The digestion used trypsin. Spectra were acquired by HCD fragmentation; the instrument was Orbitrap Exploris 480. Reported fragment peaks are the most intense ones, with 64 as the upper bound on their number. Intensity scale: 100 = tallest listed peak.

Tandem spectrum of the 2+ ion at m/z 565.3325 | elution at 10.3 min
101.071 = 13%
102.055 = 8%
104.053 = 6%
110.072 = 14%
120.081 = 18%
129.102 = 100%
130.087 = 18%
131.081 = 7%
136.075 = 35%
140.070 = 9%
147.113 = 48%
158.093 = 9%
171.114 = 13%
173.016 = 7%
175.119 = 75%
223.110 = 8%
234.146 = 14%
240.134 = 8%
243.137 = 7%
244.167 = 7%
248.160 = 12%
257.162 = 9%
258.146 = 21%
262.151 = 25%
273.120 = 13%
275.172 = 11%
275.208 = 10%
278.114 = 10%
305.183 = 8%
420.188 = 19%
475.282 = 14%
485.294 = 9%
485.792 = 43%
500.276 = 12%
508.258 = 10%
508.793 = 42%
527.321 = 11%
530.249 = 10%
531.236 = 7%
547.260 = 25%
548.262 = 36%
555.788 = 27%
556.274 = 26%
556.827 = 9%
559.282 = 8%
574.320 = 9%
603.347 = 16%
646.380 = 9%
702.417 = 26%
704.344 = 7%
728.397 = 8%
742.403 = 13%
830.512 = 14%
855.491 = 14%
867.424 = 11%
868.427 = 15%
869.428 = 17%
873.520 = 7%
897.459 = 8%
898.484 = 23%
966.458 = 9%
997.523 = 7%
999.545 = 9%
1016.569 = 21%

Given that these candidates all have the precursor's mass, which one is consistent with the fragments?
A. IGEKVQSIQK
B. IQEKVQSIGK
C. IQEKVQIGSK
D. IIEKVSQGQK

A. b and y ions matched to peaks: 12 for A, 3 for B, 4 for C and 5 for D.

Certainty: 0.99
Matched peaks: 147.11 y(1); 275.17 y(2); 475.28 y(4); 603.35 y(5); 702.42 y(6); 830.51 y(7); 1016.57 y(9); 508.79 y(9)++; 171.11 b(2); 527.32 b(5); 742.40 b(7); 855.49 b(8); 129.10 y(1)-H2O; 130.09 y(1)-NH3; 257.16 y(2)-H2O; 258.15 y(2)-NH3; 999.55 y(9)-NH3; 500.28 y(9)-NH3++; 556.83 prec-NH3++; 101.07 imm Q; 102.06 imm E